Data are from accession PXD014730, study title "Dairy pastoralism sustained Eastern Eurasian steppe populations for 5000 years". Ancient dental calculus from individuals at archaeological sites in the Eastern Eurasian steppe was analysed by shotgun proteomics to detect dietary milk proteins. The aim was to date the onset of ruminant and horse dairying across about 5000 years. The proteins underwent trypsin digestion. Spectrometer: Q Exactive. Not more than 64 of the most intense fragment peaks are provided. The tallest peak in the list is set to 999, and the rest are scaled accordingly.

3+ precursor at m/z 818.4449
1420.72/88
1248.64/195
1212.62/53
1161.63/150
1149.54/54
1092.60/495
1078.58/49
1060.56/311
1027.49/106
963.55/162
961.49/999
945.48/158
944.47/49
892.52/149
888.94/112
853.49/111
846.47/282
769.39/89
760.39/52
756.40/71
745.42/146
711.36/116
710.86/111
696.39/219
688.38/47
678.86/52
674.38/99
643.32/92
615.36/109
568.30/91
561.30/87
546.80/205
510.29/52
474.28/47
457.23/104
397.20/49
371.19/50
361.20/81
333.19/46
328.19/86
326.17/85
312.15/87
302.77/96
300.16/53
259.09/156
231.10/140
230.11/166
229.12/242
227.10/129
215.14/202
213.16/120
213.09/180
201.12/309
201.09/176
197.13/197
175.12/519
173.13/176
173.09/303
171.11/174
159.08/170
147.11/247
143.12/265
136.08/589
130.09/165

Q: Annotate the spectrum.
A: 175.12 = y1, 300.16 = internal-VAE, 326.17 = internal-EVP, 333.19 = y3, 397.20 = internal-PVAE, 510.29 = internal-PVAEL, 546.80 = b10(2+), 561.30 = y5, 568.30 = internal-PLEEV, 674.38 = y6, 688.38 = b13-18(2+), 696.39 = b6, 745.42 = y7, 846.47 = y8, 892.52 = b8, 944.47 = y9-17, 961.49 = y9, 963.55 = b9, 1060.56 = y10, 1092.60 = b10, 1161.63 = y11, 1248.64 = y12

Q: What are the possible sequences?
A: KPLEEVPVAELSTVDTALEVTGR
Est. probability: 0.99

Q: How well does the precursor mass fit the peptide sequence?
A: The computed m/z is 818.4426; the error is therefore +2.8 ppm.

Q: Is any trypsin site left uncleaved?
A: No site was missed.

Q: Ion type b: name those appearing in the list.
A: b6, b8, b9 and b10.